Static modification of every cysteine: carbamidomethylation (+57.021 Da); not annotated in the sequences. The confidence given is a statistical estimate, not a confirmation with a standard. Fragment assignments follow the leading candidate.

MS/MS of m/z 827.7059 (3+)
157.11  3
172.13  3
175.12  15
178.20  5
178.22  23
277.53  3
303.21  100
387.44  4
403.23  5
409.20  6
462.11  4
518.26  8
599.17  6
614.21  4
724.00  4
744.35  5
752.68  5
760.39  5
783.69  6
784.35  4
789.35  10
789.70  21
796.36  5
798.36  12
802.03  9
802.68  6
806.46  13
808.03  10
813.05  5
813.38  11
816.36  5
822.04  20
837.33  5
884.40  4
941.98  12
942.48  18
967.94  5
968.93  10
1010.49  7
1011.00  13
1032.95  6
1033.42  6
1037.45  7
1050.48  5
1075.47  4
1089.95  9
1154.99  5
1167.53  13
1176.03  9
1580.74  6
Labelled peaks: 303.21: y2 | 822.04: p-NH3^3+ | 942.48: y16^2+ isotope | 175.12: y1 | 806.46: y7 | 941.98: y16^2+ | 1089.95: b18^2+ | 1010.49: y17^2+ | 599.17: b4 | 760.39: y13^2+ | 462.11: b3
Candidate: DHRHPHEPHEHGRPPPPDKR + an iron(III) ion in place of three protons (+52.911 Da) (site open)
Confidence: weak, 40%
Close rivals: none found
Neutral mass: 2480.096 Da

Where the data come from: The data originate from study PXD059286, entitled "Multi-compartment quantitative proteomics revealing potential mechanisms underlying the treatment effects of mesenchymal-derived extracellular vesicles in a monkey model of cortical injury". The sample was obtained from Macaca mulatta. Sample conditions: material: depleted plasma; health: cortical injury of primary motor cortex; time: 14 days after injury (before second infusion). Protein digestion was performed with trypsin. MS2 spectra: HCD, acquired on Orbitrap Fusion Lumos.